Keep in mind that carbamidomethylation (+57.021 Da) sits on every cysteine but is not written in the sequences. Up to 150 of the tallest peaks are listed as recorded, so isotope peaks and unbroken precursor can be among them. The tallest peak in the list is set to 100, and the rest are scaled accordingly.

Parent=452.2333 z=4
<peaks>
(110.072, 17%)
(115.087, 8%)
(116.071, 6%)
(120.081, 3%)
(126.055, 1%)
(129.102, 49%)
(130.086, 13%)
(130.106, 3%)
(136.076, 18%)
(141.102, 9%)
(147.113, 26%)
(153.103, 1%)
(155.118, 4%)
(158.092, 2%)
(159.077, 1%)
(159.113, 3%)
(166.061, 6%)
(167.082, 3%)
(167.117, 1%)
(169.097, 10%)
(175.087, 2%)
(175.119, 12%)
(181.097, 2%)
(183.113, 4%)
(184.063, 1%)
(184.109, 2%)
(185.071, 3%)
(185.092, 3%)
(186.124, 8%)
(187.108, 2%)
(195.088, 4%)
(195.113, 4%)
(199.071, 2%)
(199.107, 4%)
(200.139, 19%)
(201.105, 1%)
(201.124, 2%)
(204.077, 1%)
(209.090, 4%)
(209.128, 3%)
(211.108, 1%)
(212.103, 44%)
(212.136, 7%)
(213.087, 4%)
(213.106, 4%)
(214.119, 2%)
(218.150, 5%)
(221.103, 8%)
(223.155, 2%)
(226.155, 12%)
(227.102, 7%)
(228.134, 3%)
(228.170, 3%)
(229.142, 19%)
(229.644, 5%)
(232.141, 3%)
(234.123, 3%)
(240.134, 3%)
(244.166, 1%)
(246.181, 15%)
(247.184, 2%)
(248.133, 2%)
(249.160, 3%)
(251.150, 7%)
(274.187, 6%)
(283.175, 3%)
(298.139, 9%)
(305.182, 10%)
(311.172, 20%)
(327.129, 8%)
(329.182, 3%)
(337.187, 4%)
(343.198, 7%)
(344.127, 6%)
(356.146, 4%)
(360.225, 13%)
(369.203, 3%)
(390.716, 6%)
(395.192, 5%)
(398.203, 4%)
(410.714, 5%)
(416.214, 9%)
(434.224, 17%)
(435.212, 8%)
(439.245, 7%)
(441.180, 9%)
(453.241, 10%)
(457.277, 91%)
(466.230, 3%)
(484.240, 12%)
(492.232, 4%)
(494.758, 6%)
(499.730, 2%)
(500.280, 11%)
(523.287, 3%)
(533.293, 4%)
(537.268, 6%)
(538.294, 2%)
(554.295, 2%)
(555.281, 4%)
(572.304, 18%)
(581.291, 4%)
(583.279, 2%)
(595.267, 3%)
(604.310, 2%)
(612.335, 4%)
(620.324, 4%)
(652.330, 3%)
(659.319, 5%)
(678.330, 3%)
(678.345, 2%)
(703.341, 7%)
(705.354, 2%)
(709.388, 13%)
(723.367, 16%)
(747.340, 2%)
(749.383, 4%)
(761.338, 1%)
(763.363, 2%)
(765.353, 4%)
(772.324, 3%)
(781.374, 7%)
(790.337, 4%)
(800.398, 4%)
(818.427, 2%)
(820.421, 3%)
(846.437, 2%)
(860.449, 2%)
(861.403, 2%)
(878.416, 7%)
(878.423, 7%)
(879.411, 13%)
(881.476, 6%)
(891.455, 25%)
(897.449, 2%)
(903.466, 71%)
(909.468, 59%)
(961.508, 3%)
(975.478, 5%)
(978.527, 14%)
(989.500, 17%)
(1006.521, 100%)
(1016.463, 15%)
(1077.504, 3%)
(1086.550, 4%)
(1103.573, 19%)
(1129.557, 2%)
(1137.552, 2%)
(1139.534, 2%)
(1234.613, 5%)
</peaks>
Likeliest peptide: KPEEKPAEPPMDPNVK
Confidence: 99%
Monoisotopic mass: 1804.9029 Da | Bonds covered: 13 of 15 | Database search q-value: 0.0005 | Residues whose order the peaks leave open: K1-P2
Annotated peaks: 1006.521 b9; 457.277 y4; 909.468 b8; 129.102 y1-H2O; 212.103 internal PN; 147.113 y1; 891.455 b8-H2O; 311.172 internal PNV; 229.142 y4 2+; 1103.573 b10; 572.304 y5; 989.500 b9-NH3; 246.181 y2; 978.527 a9; 130.086 y1-NH3; 360.225 y3; 709.388 b6; 484.240 b4; 226.155 b2; 169.097 b3-H2O 2+; 441.180 internal PPMD; 298.139 internal PAE; 186.124 internal NV-CO; 327.129 internal DPN; 343.198 y3-NH3; 703.341 y6; 227.102 internal PE; 390.716 b7 2+; 881.476 a8; 344.127 internal PMD; 494.758 b9-H2O 2+; 1234.613 b11; 395.192 internal PAEP; 229.644 y4 2+ iso1; 1086.550 b10-NH3; 213.087 internal DP; 199.107 internal PE-CO; 337.187 b3-H2O; 612.335 b5; 800.398 y7; 209.090 internal PE-H2O; 581.291 internal PEEKP; 356.146 internal PEE; 555.281 y5-NH3; 213.106 internal PN iso1; 195.113 internal PP; 652.330 internal PEEKPA; 466.230 b4-H2O; 130.106 y1-H2O iso1; 209.128 b2-NH3; 228.170 y2-H2O; 185.092 internal DP-CO; 184.109 internal PN-CO; 214.119 internal NV; 247.184 y2 iso1; 554.295 y5-H2O; 897.449 y8; 167.117 internal PP-CO

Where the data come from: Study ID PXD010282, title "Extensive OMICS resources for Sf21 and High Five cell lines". Organisms in this study: Spodoptera frugiperda and Trichoplusia ni. Recorded for this sample: strain: Sf21; material: cells; extract: tryptic peptides, high pH reversed-phase prefractionated; method: MaxQuant Andromeda peak list, HCD FTMS. Protein cleavage by trypsin. These are deconvoluted peaks, so an ion of higher charge, the precursor included, can appear at its 1+ m/z.